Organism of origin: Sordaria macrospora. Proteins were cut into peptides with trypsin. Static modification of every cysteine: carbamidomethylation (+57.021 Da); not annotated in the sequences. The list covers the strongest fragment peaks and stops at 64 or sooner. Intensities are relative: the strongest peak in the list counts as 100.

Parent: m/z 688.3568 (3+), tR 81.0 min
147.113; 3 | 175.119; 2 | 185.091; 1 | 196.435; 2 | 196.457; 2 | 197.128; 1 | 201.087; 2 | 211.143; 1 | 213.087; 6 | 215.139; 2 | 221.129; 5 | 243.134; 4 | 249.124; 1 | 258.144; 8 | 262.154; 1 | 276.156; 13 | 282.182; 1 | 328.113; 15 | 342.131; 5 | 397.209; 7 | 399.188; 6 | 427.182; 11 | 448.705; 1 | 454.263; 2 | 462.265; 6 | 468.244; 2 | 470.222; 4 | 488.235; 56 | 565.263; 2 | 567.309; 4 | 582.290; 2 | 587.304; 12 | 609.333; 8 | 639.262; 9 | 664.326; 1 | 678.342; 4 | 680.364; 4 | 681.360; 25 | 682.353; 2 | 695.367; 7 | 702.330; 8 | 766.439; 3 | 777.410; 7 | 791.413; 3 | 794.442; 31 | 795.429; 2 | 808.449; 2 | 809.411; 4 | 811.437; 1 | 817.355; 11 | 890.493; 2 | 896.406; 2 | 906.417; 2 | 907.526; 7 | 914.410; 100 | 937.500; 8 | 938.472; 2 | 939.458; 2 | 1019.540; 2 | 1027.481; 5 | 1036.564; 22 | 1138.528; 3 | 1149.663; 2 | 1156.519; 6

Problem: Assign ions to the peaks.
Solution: [(147.113, "y1 +K"), (276.156, "y2 +E"), (488.235, "y4 +PD"), (587.304, "y5 +V"), (702.330, "y6 +D"), (817.355, "y7 +D"), (914.410, "y8 +P"), (197.128, "b2 +VP"), (567.309, "b6"), (681.360, "b7 +N"), (794.442, "b8 +L"), (907.526, "b9 +L"), (1036.564, "b10 +E"), (1149.663, "b11 +I"), (258.144, "y2-H2O"), (470.222, "y4-H2O"), (896.406, "y8-H2O"), (448.705, "y8-H2O++"), (1138.528, "y10-H2O"), (664.326, "b7-NH3"), (777.410, "b8-NH3"), (890.493, "b9-NH3"), (1019.540, "b10-NH3"), (682.353, "precursor-H2O+++"), (185.091, "int. PD-CO"), (211.143, "int. PL"), (213.087, "int. PD"), (215.139, "int. LE-CO"), (243.134, "int. LE"), (282.182, "int. PLA"), (328.113, "int. PDD"), (342.131, "int. PDE"), (397.209, "int. PLAD"), (427.182, "int. PDDV"), (468.244, "int. PLADA"), (582.290, "int. PLADAN"), (639.262, "int. PDDVPD")]

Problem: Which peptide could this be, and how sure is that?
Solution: VPLADANLLEIPDDVPDEK (99%)

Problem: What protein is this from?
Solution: Alcohol dehydrogenase-like N-terminal domain-containing protein (SMACR_05859, A0A8S8ZFX1), residues 183 to 201.

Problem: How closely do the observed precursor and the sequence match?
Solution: A theoretical m/z of 688.3563 puts the error at +0.8 ppm.

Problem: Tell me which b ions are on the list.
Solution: b2, b6, b7, b8, b9, b10 and b11.